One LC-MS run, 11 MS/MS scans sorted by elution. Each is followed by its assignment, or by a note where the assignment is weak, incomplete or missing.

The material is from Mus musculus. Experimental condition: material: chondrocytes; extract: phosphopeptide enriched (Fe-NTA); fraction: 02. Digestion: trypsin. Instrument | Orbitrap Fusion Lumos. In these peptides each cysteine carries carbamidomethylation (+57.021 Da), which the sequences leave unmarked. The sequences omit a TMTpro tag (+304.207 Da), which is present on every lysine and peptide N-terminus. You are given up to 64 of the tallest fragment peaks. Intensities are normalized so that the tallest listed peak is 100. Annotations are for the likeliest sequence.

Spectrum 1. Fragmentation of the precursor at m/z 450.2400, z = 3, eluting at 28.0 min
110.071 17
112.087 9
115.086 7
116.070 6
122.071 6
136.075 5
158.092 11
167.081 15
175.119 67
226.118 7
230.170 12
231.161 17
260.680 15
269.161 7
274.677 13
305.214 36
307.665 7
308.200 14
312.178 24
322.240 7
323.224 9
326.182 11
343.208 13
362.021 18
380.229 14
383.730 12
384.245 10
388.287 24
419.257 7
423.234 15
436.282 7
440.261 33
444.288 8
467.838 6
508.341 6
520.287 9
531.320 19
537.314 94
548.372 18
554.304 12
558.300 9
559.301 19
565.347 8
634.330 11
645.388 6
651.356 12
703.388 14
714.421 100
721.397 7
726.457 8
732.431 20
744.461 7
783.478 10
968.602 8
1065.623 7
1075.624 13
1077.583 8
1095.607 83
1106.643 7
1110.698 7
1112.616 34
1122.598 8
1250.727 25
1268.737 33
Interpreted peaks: {"y1+": 175.12, "y3+": 343.21, "y4+": 440.26, "y5+": 537.31, "y5++": 269.16, "b1++": 231.16, "b2++": 274.68, "y1-NH3+": 158.09, "y3-NH3+": 326.18, "y4-NH3+": 423.23, "y5-NH3+": 520.29, "y7-H3PO4+": 703.39, "b2-NH3+": 531.32, "b4-H3PO4+": 714.42, "imm R-NH3": 112.09, "whole tag": 305.21}
First choice: RSPS[Phospho]PPPAR
Assignment confidence: fairly high
Also possible: RS[Phospho]PSPPPAR (very low)
Too few site-determining ions to place the modification firmly.
Molecular formula: C49[13C]7H95N16[15N]2O18P; Mass error: -0.2 ppm; Matched intensity: 42%

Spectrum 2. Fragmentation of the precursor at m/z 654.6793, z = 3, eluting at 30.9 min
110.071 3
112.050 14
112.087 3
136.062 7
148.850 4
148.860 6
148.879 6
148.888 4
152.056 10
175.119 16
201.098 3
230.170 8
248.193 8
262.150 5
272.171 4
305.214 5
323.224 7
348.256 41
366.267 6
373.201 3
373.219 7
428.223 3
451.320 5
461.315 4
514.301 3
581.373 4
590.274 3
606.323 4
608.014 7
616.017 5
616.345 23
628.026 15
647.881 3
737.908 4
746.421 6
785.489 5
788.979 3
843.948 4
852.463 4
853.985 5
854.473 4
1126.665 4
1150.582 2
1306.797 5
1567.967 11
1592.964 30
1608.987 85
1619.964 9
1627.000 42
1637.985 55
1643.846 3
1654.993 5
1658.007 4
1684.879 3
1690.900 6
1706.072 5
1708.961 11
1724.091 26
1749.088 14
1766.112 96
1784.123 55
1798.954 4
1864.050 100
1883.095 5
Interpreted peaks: {"y1+": 175.12, "y3+": 373.22, "b1+": 461.32, "b6++": 514.30, "b7+": 1126.67, "b9++": 647.88, "y11-H3PO4+": 1150.58, "b11-H3PO4++": 746.42, "imm R-NH3": 112.09, "whole tag": 305.21}
First choice: RPRPSEVPAQS[Phospho]PTR
Assignment confidence: fairly high
Molecular formula: C74[13C]7H138N25[15N]2O27P; Mass error: -0.4 ppm; Matched intensity: 6%

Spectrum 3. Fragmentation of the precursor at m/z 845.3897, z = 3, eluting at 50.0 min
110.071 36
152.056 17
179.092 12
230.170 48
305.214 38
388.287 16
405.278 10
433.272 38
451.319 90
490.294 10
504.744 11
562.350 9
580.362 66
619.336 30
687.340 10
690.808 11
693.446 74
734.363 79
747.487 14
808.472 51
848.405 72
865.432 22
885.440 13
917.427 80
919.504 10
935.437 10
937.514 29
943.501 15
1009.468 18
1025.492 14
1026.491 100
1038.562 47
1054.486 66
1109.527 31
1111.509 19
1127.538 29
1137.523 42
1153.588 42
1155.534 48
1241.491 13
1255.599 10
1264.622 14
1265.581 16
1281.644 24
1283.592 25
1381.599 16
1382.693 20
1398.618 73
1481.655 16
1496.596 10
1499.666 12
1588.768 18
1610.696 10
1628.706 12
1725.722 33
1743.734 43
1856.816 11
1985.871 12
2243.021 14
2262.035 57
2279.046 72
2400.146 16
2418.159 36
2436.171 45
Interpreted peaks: {"y1+": 451.32, "y2+": 580.36, "y3+": 693.45, "y4+": 808.47, "y5+": 937.51, "y6+": 1038.56, "y7+": 1153.59, "y8+": 1281.64, "y9+": 1382.69, "b1+": 433.27, "b2+": 490.29, "b3+": 619.34, "b4+": 734.36, "b5+": 848.41, "b10+": 1496.60, "y2-H2O+": 562.35, "y5-H2O+": 919.50, "y8-NH3+": 1264.62, "y11-H3PO4+": 1588.77, "b6-H3PO4+": 917.43, "b7-H3PO4+": 1054.49, "b8-H3PO4+": 1155.53, "b9-H3PO4+": 1283.59, "b10-H3PO4+": 1398.62, "b11-H3PO4+": 1499.67, "b12-H3PO4+": 1628.71, "b13-H3PO4+": 1743.73, "b14-H3PO4+": 1856.82, "b15-H3PO4+": 1985.87, "a1+": 405.28, "imm H": 110.07, "whole tag": 305.21}
First choice: QGEDNS[Phospho]HTQDTEDLEK
Assignment confidence: high
Molecular formula: C88[13C]14H163N24[15N]4O44P; Mass error: +0.2 ppm; Matched intensity: 60%

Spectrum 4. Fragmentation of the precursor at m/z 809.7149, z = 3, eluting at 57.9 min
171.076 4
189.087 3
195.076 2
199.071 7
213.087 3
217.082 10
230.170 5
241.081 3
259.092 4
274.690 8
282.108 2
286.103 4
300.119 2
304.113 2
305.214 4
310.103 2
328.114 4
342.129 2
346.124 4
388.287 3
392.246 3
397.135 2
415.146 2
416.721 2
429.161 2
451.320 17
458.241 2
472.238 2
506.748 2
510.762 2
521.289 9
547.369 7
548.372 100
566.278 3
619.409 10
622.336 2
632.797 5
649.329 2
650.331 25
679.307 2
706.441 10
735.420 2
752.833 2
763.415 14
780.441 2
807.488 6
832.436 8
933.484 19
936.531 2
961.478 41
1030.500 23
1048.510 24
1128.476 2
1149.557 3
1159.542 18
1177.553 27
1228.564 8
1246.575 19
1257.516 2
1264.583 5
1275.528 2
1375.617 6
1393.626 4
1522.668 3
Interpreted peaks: {"y1+": 451.32, "y2+": 548.37, "y2++": 274.69, "y3+": 619.41, "y4+": 706.44, "y5+": 807.49, "y6+": 936.53, "b1+": 392.25, "b2+": 521.29, "b3+": 650.33, "b4+": 763.42, "b8+": 1275.53, "b5-H3PO4+": 832.44, "b6-H3PO4+": 961.48, "b7-H3PO4+": 1048.51, "b7-H2O+": 1128.48, "b8-H3PO4+": 1177.55, "b8-H2O+": 1257.52, "b9-H3PO4+": 1264.58, "b10-H3PO4+": 1393.63, "b11-H3PO4+": 1522.67, "a3+": 622.34, "a4+": 735.42, "int TS-H2O": 171.08, "int TS": 189.09, "int ES-H2O": 199.07, "int ES": 217.08, "int EE-H2O": 241.08, "int EE": 259.09, "int SES-H2O": 286.10, "int SES": 304.11, "int ESE-H2O": 328.11, "int ESE": 346.12, "whole tag": 305.21}
First choice: SEEIS[Phospho]ESESEETSAPK
Assignment confidence: high
Molecular formula: C85[13C]14H162N19[15N]4O44P; Mass error: -0.2 ppm; Matched intensity: 71%

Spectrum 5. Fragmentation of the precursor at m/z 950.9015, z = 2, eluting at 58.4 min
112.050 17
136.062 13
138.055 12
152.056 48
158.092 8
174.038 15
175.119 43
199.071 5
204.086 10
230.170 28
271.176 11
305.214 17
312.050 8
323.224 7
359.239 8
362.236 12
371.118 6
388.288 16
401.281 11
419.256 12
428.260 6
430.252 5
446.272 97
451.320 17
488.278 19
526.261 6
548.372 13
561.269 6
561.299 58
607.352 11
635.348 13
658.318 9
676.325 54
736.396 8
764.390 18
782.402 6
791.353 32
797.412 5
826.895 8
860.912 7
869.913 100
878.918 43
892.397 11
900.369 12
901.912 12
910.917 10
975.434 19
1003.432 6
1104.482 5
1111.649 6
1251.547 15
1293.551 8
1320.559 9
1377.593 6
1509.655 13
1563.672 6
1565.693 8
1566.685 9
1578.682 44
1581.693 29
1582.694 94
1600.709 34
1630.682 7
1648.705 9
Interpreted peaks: {"y1+": 175.12, "y3+": 359.24, "y4+": 446.27, "y5+": 561.30, "y6+": 676.33, "y7+": 791.35, "y8+": 892.40, "b1+": 362.24, "b2+": 419.26, "y1-NH3+": 158.09, "y2-NH3+": 271.18, "y4-H2O+": 428.26, "y6-H2O+": 658.32, "y9-CH4SO+": 975.43, "y10-CH4SO+": 1104.48, "y11-CH4SO+": 1251.55, "b3-H3PO4+": 488.28, "b4-H3PO4+": 635.35, "b5-H3PO4+": 764.39, "precursor-H3PO4++": 901.91, "whole tag": 305.21}
First choice: GGS[Phospho]FEM[Oxidation]TDDDSAIR
Assignment confidence: high
Molecular formula: C68[13C]7H119N18[15N]2O33PS; Mass error: +0.1 ppm; Matched intensity: 39%

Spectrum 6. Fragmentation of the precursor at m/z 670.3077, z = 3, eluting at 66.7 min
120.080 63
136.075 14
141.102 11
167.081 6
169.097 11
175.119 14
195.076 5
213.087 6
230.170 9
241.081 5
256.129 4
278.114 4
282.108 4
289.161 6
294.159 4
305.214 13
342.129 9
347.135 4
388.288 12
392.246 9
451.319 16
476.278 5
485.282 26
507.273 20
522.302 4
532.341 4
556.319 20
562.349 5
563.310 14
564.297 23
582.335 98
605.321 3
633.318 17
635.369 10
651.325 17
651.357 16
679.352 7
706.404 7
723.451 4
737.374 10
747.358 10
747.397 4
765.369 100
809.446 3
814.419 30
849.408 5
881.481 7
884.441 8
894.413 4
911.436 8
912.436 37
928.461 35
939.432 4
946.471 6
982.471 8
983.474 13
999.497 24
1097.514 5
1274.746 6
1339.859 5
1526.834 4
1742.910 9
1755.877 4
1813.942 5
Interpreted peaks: {"y1+": 175.12, "y2+": 289.16, "y4+": 485.28, "y5+": 582.34, "b1+": 392.25, "b2+": 507.27, "b3+": 564.30, "b4+": 651.33, "b5+": 765.37, "b6+": 912.44, "b7+": 983.47, "b8+": 1097.51, "y6-H3PO4+": 651.36, "y7-H3PO4+": 814.42, "y8-H3PO4+": 928.46, "y9-H3PO4+": 999.50, "b4-H2O+": 633.32, "b5-H2O+": 747.36, "a5+": 737.37, "a6+": 884.44, "int NY": 278.11, "imm F": 120.08, "imm Y": 136.08, "whole tag": 305.21}
First choice: SDGSNFANYS[Phospho]PPVNR
Assignment confidence: high
Molecular formula: C77[13C]7H127N22[15N]2O31P; Mass error: +0.0 ppm; Matched intensity: 69%

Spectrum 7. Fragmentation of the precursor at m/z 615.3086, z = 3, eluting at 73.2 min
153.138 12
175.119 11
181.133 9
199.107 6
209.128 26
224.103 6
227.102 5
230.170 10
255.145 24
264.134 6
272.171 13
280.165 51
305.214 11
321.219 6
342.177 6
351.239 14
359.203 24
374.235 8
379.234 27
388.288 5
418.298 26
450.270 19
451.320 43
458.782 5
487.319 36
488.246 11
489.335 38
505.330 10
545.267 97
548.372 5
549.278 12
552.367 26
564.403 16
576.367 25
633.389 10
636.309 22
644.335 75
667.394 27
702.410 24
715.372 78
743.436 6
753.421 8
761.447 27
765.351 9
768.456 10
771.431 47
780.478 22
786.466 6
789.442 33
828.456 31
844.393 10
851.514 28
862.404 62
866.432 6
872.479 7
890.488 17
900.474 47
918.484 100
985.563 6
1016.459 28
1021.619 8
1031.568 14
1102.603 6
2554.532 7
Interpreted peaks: {"y1+": 175.12, "y2+": 272.17, "y3+": 359.20, "y4+": 488.25, "y5+": 545.27, "y6+": 644.34, "y7+": 715.37, "y8+": 828.46, "b1+": 418.30, "b2+": 489.34, "b3+": 576.37, "b4+": 633.39, "b7+": 1016.46, "y2-NH3+": 255.15, "y3-NH3+": 342.18, "y5-H2O++": 264.13, "b5-H3PO4+": 702.41, "b6-H3PO4+": 789.44, "b7-H3PO4+": 918.48, "b8-H3PO4+": 1031.57, "b9-H3PO4+": 1102.60, "a3+": 548.37, "whole tag": 305.21}
First choice: LASGS[Phospho]SELAVGESPR
Assignment confidence: medium
Also possible: LASGSS[Phospho]ELAVGESPR (very low)
Too few site-determining ions to place the modification firmly.

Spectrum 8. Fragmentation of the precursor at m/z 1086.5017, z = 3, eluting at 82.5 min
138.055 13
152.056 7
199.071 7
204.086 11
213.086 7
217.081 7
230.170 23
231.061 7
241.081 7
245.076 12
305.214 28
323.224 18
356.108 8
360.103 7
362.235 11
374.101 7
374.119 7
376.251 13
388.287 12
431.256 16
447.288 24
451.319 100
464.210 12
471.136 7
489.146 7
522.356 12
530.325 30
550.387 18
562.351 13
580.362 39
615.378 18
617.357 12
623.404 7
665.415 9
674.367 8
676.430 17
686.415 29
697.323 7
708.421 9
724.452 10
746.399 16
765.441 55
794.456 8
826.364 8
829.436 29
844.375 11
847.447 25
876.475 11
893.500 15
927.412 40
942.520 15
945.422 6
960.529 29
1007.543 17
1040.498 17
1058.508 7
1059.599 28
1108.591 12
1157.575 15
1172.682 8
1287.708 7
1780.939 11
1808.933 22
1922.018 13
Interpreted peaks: {"y1+": 451.32, "y2+": 580.36, "y3+": 708.42, "y4+": 765.44, "y5+": 893.50, "y6+": 1007.54, "y7+": 1108.59, "b1+": 362.24, "b5+": 844.38, "b6+": 945.42, "b7+": 1058.51, "b8+": 1157.58, "y2-H2O+": 562.35, "y5-NH3+": 876.48, "b2-H3PO4+": 431.26, "b3-H3PO4+": 530.33, "b4-H3PO4+": 617.36, "b4-H2O+": 697.32, "b5-H3PO4+": 746.40, "b5-H2O+": 826.36, "b6-H3PO4+": 847.45, "b6-H2O+": 927.41, "b7-H3PO4+": 960.53, "b7-H2O+": 1040.50, "b8-H3PO4+": 1059.60, "b9-H3PO4+": 1172.68, "b10-H3PO4+": 1287.71, "int SE-H2O": 199.07, "int SE": 217.08, "int DD": 231.06, "int DE": 245.08, "int DEE-H2O": 356.11, "int DDE": 360.10, "int DEE": 374.12, "int DDEE": 489.15, "whole tag": 305.21}
First choice: GS[Phospho]VSETIVIDDEEDM[Oxidation]ETNQGQEK
Assignment confidence: high
Molecular formula: C118[13C]14H216N29[15N]4O57PS; Mass error: +0.2 ppm; Matched intensity: 63%

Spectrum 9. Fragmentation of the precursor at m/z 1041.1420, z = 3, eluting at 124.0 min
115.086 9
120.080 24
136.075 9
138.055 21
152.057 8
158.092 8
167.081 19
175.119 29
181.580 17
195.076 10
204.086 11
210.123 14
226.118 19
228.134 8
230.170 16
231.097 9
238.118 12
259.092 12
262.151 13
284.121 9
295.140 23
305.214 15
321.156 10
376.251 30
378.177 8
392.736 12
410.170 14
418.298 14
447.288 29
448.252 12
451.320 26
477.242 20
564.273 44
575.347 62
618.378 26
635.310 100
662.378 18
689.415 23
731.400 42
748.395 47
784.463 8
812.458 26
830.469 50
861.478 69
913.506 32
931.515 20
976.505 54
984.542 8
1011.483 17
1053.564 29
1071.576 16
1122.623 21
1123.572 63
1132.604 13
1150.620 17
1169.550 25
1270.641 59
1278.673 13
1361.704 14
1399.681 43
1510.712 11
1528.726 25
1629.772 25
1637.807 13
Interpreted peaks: {"y1+": 175.12, "y2+": 262.15, "y4+": 477.24, "y5+": 564.27, "y6+": 635.31, "y7+": 748.40, "y8+": 861.48, "y9+": 976.51, "y10+": 1123.57, "y11+": 1270.64, "y12+": 1399.68, "y13+": 1528.73, "y14+": 1629.77, "b1+": 376.25, "b2+": 447.29, "b3+": 575.35, "b4+": 662.38, "y1-NH3+": 158.09, "y13-H2O+": 1510.71, "b5-H3PO4+": 731.40, "b6-H3PO4+": 830.47, "b7-H3PO4+": 931.52, "b7-H2O+": 1011.48, "b9-H3PO4+": 1169.55, "int PQ": 226.12, "int TE": 231.10, "int EE": 259.09, "int FFD": 410.17, "imm F": 120.08, "whole tag": 305.21}
First choice: AAQSS[Phospho]VTAS[Phospho]PQTEEFFDLIASSQSR
Assignment confidence: fairly high
Molecular formula: C121[13C]7H204N32[15N]2O52P2; Mass error: +0.9 ppm; Matched intensity: 65%

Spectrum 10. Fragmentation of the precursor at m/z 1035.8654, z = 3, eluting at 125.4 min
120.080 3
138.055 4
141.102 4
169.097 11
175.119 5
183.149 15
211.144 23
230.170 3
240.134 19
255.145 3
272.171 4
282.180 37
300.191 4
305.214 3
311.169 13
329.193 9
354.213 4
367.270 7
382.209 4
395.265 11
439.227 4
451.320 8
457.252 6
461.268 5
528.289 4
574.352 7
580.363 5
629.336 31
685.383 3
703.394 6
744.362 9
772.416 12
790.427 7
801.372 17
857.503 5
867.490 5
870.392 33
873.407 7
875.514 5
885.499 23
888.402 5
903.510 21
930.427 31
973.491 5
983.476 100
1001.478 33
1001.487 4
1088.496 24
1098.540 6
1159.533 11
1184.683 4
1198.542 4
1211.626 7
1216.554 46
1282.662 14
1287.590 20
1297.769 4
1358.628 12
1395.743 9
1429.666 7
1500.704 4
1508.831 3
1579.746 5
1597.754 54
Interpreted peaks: {"y1+": 175.12, "y2+": 272.17, "y3+": 329.19, "y5+": 457.25, "y6+": 528.29, "y7+": 629.34, "y8+": 744.36, "y9+": 873.41, "y10+": 930.43, "y12+": 1088.50, "y13+": 1159.53, "y14+": 1216.55, "y15+": 1287.59, "y16+": 1358.63, "y17+": 1429.67, "y18+": 1500.70, "y19+": 1597.75, "b4+": 801.37, "b5+": 888.40, "b6+": 1001.49, "b7+": 1098.54, "b8+": 1211.63, "b9+": 1282.66, "b10+": 1395.74, "b11+": 1508.83, "y2-NH3+": 255.15, "y14-H2O+": 1198.54, "y19-H2O+": 1579.75, "b2-H3PO4+": 461.27, "b3-H3PO4+": 574.35, "b4-H3PO4+": 703.39, "b5-H3PO4+": 790.43, "b5-H2O+": 870.39, "b6-H3PO4+": 903.51, "b6-H2O+": 983.48, "b9-H3PO4+": 1184.68, "b10-H3PO4+": 1297.77, "a6+": 973.49, "int PA-CO": 141.10, "int PA": 169.10, "int IP-CO": 183.15, "int IP": 211.14, "int PAA": 240.13, "int PLA": 282.18, "int PAAA": 311.17, "int PAAAA": 382.21, "int IPLA": 395.27, "int PAAAAG": 439.23, "whole tag": 305.21}
First choice: SS[Phospho]LESIPLALLPAAAAGASAGEDTAGAGPR
Assignment confidence: medium
Also possible: S[Phospho]SLESIPLALLPAAAAGASAGEDTAGAGPR (very low)
Too few site-determining ions to place the modification firmly.

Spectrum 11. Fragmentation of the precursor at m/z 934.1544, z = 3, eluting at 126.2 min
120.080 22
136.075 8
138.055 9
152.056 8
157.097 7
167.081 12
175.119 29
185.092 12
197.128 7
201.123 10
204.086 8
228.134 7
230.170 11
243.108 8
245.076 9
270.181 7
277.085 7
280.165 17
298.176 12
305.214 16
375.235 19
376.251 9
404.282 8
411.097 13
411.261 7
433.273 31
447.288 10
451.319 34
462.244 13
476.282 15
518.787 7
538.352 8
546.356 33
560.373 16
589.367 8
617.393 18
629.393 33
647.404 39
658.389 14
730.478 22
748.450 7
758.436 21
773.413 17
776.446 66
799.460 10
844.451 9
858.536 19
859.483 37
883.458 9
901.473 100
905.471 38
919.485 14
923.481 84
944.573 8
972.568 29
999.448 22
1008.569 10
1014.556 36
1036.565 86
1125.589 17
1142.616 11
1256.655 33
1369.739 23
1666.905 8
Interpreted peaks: {"y1+": 175.12, "y3+": 375.24, "y4+": 476.28, "y5+": 589.37, "y9+": 999.45, "b1+": 433.27, "b2+": 546.36, "b3+": 647.40, "b4+": 776.45, "b5+": 923.48, "b6+": 1036.57, "y6-H3PO4+": 658.39, "y7-H3PO4+": 773.41, "y8-H3PO4+": 844.45, "y9-H3PO4+": 901.47, "y10-H3PO4+": 1014.56, "y11-H3PO4+": 1142.62, "y12-H3PO4+": 1256.66, "y13-H3PO4+": 1369.74, "y16-H3PO4+": 1666.91, "b3-H2O+": 629.39, "b4-H2O+": 758.44, "b5-CH4SO+": 859.48, "b5-H2O+": 905.47, "b6-CH4SO+": 972.57, "a4+": 748.45, "a6+": 1008.57, "int PS-CO": 157.10, "int PS-H2O": 167.08, "int PS": 185.09, "int SI": 201.12, "int LN": 228.13, "int NQ": 243.11, "int EM[Oxidation]": 277.09, "int LPS-H2O": 280.17, "int LPS": 298.18, "int LPSI": 411.26, "whole tag": 305.21}
First choice: QLTEM[Oxidation]LPSILNQLGADS[Phospho]LTSLR
Assignment confidence: high
Molecular formula: C111[13C]7H204N29[15N]2O42PS; Mass error: -0.0 ppm; Matched intensity: 75%